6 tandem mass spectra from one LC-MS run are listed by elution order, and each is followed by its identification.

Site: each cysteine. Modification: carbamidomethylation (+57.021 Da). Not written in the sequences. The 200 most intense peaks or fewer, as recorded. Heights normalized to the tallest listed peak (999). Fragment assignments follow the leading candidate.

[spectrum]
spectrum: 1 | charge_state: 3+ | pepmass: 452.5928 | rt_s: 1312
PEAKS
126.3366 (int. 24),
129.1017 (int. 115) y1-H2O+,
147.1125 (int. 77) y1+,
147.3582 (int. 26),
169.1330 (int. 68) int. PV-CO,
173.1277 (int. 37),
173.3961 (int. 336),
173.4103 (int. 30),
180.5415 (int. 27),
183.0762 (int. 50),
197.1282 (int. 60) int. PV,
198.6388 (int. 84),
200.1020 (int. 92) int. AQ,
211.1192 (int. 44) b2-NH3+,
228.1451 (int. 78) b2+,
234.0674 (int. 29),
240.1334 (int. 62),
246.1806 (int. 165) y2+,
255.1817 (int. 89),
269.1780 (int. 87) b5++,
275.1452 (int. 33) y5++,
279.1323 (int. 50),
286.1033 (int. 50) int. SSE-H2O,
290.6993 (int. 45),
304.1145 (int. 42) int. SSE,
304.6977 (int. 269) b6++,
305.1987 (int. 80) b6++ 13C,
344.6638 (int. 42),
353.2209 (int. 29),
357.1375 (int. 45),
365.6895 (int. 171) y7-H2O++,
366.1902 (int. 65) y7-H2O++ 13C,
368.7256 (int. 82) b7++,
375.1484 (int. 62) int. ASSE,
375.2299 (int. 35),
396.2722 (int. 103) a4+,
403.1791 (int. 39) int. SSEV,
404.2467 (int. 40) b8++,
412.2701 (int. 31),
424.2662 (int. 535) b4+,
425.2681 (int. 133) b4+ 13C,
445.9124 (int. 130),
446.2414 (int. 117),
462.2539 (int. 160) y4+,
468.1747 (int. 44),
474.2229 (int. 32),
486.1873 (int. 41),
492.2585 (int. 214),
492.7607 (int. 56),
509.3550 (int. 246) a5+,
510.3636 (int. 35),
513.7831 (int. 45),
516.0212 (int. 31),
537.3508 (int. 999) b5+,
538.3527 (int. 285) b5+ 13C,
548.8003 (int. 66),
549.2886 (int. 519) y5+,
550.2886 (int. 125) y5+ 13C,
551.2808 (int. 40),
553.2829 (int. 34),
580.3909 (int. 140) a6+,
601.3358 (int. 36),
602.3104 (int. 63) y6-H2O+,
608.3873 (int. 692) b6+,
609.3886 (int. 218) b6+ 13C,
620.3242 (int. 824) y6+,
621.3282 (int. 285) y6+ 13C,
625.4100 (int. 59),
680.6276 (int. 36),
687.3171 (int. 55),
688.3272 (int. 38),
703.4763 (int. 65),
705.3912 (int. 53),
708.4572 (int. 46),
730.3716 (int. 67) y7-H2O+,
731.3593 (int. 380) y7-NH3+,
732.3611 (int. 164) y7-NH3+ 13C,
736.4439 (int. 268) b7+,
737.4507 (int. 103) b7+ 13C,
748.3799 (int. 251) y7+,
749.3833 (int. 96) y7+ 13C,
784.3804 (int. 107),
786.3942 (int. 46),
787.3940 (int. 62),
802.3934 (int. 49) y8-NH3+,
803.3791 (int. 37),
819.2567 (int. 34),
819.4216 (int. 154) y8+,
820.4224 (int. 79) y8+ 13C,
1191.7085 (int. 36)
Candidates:
* ARPVLAQASSEVK: 0.99
Modifications: none; Explained intensity: 76%; Backbone bonds with an ion: 9 of 12; Taxon: Ferrimicrobium acidiphilum; Neutral mass: 1354.757 Da

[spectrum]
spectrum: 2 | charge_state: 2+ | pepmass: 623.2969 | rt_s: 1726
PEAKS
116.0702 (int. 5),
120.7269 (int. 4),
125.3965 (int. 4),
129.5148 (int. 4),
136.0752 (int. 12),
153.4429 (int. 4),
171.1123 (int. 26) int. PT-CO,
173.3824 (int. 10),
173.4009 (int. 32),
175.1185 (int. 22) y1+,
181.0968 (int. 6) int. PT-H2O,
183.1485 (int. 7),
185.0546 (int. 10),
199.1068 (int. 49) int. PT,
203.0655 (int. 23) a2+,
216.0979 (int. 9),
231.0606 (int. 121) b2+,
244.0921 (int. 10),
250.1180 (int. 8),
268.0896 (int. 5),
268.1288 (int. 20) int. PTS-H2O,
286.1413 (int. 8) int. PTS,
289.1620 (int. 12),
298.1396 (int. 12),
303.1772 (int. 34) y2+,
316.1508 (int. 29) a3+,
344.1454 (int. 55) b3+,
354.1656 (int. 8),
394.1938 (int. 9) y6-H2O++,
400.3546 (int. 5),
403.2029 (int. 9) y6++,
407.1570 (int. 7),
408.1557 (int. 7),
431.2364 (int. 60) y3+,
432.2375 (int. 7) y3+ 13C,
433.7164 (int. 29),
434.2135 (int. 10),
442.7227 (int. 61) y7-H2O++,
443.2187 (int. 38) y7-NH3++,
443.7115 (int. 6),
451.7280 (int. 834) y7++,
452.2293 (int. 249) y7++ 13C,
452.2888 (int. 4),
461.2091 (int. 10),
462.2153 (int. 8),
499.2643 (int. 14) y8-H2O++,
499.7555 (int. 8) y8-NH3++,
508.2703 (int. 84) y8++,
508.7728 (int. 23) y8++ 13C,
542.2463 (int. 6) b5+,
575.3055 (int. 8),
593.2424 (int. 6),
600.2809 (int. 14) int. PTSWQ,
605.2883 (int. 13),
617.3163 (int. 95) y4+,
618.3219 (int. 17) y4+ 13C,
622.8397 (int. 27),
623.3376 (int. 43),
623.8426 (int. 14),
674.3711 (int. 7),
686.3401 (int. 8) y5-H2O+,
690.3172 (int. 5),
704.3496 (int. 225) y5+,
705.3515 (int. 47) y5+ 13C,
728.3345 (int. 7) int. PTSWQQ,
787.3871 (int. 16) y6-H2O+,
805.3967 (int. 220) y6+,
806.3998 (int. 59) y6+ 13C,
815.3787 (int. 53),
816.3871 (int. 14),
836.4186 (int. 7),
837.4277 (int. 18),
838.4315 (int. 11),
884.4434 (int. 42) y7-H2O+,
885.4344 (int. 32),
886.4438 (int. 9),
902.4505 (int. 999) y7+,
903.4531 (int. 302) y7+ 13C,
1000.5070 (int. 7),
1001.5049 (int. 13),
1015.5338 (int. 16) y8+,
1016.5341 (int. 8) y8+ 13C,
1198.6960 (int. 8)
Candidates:
* DDLPTSWQQR: 0.99
Modifications: none; Explained intensity: 88%; Backbone bonds with an ion: 8 of 9; Taxon: Ferrimicrobium acidiphilum; Neutral mass: 1244.579 Da

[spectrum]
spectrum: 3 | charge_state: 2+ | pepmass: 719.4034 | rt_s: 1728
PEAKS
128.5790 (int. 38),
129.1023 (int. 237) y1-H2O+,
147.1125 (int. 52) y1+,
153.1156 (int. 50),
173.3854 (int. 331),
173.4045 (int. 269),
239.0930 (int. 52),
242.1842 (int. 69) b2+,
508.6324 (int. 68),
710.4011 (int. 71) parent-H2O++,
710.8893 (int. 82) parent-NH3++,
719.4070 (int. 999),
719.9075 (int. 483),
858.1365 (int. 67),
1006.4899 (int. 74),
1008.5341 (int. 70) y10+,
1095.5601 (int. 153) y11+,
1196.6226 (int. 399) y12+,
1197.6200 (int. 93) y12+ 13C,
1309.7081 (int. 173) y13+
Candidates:
* KLTSSMATSLTGLK: 0.90
Modifications: none; Explained intensity: 37%; Backbone bonds with an ion: 5 of 13; Taxon: Ferrimicrobium acidiphilum; Neutral mass: 1436.792 Da

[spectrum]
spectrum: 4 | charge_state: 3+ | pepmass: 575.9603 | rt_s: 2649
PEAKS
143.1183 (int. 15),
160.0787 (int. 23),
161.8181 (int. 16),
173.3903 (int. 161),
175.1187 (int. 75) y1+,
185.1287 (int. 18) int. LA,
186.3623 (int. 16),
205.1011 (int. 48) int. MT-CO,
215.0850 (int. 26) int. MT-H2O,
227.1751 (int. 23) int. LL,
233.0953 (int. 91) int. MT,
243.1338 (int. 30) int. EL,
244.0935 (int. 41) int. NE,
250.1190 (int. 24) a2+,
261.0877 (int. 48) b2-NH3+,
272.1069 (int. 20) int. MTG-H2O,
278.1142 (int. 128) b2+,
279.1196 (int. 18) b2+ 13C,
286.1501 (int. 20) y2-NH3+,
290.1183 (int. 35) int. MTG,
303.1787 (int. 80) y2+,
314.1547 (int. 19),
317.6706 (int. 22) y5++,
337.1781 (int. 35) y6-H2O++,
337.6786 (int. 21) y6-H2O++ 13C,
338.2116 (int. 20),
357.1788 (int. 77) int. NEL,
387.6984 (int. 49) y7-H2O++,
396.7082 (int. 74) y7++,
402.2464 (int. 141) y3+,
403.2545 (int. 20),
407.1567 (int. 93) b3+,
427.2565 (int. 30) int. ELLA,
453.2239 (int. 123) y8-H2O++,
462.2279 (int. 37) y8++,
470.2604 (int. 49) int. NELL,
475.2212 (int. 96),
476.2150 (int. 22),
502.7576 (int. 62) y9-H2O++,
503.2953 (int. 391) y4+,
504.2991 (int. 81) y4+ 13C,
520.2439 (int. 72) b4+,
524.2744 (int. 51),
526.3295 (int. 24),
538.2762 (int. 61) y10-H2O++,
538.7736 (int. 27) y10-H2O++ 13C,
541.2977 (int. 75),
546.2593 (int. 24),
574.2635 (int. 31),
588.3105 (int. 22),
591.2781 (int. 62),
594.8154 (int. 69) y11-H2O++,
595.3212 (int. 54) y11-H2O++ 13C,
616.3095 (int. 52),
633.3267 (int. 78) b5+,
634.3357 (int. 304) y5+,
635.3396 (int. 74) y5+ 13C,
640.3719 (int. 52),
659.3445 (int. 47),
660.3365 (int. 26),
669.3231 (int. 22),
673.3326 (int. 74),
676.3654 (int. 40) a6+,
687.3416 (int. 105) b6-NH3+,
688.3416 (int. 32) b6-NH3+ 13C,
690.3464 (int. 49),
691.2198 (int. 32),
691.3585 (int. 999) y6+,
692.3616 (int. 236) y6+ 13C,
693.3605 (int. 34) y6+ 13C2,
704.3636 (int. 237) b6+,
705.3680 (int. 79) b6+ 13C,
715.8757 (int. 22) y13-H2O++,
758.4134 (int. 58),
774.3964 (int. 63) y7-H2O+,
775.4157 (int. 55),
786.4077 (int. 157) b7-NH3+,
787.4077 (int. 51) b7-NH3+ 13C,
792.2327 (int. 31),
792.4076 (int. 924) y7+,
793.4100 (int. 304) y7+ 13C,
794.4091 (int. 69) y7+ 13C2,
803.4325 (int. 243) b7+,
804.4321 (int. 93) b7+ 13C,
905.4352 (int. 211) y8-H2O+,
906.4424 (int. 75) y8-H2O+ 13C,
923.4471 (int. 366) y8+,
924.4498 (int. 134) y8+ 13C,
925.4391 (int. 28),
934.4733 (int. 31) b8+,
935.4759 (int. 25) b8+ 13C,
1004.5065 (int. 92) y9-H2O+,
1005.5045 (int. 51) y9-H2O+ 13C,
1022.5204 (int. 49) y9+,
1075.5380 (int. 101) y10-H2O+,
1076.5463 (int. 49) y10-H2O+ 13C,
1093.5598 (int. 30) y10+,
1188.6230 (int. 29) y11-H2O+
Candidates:
* YNELLAVMTGMTVQR: 0.99
Modifications: none; Explained intensity: 86%; Backbone bonds with an ion: 13 of 14; Taxon: Ferrimicrobium acidiphilum; Neutral mass: 1724.859 Da

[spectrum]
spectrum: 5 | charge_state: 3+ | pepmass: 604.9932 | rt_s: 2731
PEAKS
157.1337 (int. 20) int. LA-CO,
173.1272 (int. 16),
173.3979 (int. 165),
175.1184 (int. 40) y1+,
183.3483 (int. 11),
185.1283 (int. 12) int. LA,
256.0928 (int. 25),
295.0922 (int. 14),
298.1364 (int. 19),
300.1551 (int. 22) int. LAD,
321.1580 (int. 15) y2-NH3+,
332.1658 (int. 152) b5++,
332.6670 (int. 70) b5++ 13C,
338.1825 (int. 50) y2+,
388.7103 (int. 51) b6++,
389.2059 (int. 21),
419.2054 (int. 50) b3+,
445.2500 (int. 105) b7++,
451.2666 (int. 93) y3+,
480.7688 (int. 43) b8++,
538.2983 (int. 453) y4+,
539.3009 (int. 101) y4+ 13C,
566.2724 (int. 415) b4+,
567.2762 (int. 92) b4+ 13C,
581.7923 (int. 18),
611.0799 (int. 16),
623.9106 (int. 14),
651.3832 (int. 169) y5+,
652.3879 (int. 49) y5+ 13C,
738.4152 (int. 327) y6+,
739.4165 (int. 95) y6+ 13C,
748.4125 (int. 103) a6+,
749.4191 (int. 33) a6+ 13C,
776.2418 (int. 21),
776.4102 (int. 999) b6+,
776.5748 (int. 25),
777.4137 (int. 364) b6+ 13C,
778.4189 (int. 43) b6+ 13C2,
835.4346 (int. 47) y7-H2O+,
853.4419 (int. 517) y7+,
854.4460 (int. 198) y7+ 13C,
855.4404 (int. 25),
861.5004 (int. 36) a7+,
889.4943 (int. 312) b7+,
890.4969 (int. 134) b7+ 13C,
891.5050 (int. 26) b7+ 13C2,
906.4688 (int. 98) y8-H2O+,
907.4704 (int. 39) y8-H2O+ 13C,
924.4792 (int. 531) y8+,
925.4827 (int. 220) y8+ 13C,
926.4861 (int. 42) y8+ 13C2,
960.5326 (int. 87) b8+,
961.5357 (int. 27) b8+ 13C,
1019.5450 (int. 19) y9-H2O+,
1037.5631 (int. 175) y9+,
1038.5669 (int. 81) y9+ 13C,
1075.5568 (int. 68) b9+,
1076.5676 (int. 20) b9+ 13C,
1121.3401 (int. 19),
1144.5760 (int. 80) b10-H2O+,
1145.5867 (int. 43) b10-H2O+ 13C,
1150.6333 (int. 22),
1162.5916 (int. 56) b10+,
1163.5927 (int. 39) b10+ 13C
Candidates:
* RFDFPLLADSLSLYR: 0.99
Modifications: none; Explained intensity: 94%; Backbone bonds with an ion: 12 of 14; Taxon: Ferrimicrobium acidiphilum; Neutral mass: 1811.958 Da

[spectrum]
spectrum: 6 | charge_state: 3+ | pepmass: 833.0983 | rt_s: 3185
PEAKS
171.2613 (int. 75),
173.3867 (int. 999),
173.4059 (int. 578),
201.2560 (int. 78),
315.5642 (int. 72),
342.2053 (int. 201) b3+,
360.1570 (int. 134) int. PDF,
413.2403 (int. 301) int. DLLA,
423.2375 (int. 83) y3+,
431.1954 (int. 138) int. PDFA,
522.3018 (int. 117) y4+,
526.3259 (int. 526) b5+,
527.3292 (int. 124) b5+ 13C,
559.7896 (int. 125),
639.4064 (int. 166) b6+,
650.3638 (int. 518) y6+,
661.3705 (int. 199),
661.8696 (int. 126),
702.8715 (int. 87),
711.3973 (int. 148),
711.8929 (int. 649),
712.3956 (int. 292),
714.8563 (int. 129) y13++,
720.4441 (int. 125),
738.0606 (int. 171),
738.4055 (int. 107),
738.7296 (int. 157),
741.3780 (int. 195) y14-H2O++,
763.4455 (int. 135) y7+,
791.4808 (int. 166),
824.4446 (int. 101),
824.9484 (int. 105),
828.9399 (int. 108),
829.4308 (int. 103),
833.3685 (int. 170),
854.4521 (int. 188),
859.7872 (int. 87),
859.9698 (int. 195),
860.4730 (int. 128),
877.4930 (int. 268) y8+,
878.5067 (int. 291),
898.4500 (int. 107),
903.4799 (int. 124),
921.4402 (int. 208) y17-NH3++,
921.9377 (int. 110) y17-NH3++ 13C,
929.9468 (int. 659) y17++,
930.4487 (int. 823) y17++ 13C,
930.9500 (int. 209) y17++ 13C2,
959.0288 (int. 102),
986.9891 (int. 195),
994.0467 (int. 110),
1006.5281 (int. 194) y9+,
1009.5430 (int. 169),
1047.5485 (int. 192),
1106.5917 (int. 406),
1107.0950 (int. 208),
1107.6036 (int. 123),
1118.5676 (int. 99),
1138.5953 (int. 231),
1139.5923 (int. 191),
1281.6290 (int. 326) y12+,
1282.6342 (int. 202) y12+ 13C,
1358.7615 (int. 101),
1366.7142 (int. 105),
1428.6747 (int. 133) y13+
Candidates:
* LDLLAIPDFAFGAM[+15.9949]ENLGAVTFR: 0.98
Modifications: oxidation on M14; Explained intensity: 42%; Backbone bonds with an ion: 11 of 22; Taxon: Ferrimicrobium acidiphilum; Neutral mass: 2496.273 Da

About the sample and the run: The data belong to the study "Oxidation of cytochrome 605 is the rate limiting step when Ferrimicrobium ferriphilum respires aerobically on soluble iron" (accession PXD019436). The sample derives from Ferrimicrobium acidiphilum DSM 19497. The study asks which respiratory proteins let the acidophilic actinobacterium Ferrimicrobium acidiphilum oxidise extracellular ferrous iron, combining in situ absorbance kinetics on intact cells with genomic and proteomic analysis. For the proteome, a single cell pellet was digested and fractionated offline into 12 fractions, each analysed by LC-MS/MS. Sample conditions: run type: fraction series; strain: DSM 19497; material: cells; fraction: basic reverse phase fraction 05. Peptides were produced with trypsin as the protease. MS instrument: Orbitrap Fusion | fragmentation: HCD.